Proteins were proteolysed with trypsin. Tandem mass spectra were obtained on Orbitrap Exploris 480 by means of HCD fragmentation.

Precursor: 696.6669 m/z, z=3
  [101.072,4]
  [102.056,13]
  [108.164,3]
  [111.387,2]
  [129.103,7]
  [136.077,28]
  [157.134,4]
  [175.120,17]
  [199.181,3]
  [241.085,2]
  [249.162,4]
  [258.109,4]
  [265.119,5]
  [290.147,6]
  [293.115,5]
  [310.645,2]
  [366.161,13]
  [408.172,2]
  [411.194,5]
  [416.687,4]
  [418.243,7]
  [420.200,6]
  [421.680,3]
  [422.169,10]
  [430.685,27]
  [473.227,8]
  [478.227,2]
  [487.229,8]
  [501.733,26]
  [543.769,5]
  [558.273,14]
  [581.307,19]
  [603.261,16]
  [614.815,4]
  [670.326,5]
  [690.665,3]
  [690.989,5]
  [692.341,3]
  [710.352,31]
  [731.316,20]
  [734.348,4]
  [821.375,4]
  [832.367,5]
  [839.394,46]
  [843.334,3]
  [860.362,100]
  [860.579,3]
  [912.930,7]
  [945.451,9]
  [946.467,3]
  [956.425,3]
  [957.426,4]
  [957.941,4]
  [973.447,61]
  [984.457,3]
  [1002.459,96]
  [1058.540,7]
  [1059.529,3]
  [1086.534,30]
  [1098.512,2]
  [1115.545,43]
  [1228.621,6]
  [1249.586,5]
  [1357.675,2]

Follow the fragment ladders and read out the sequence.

A precursor at m/z 696.6669 with charge 3+ means a neutral mass of 2086.979 Da.

The y series goes from the C-terminus, and its starting value is water plus a proton (19.018):
y1 175.120: +156.102 = R
y2 290.147: +115.027 = D
y3 418.243: +128.096 = K
y4 581.307: +163.064 = Y
y5 710.352: +129.045 = E
y6 839.394: +129.042 = E
y7 1002.459: +163.065 = Y
y8 1115.545: +113.086 = L/I
y9 1228.621: +113.076 = L/I
y10 1357.675: +129.054 = E
The last y ion falls 730.31 short of MH+, which corresponds to a gap, not read here

b ions read from the N-terminal end; the starting point is a proton (1.007):
b ion 603.261: +602.254 = a gap, not read here
b ion 731.316: +128.055 = Q
b ion 860.362: +129.046 = E
b ion 973.447: +113.085 = L/I
b ion 1086.534: +113.087 = L/I
b ion 1249.586: +163.052 = Y

Together the steps give [gap 602.254]QELLYEEYKDR, with each open stretch written as its mass. L stands for leucine or isoleucine, which have the same mass.

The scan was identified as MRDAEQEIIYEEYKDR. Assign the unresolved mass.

MRDAE weighs 602.248, for the gap of 602.254.
Whole peptide: calculated 2086.963 Da, measured 2086.979.

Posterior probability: 99%
Explained peaks: 860.362 b7, 1002.459 y7, 973.447 b8, 839.394 y6, 1115.545 y8, 710.352 y5, 1086.534 b9, 136.077 immonium Y, 430.685 b7++, 501.733 y7++, 731.316 b6, 581.307 y4, 175.120 y1, 603.261 b5, 558.273 y8++, 366.161 b6++, 102.056 immonium E, 422.169 b7-NH3++, 945.451 a8, 487.229 b8++, 1058.540 a9, 418.243 y3, 1228.621 y9, 420.200 y6++, 290.147 y2, 832.367 a7, 265.119 int. YE-CO, 543.769 b9++, 293.115 int. YE, 411.194 y6-H2O++, 690.989 p-NH3+++, 1249.586 b10, 258.109 int. EQ, 101.072 immonium Q, 614.815 y9++, 843.334 b7-NH3, 692.341 y5-H2O, 421.680 b7-H2O++, 984.457 y7-H2O, 956.425 b8-NH3, 690.665 p-H2O+++, 1357.675 y10, 478.227 b8-H2O++, 1098.512 y8-NH3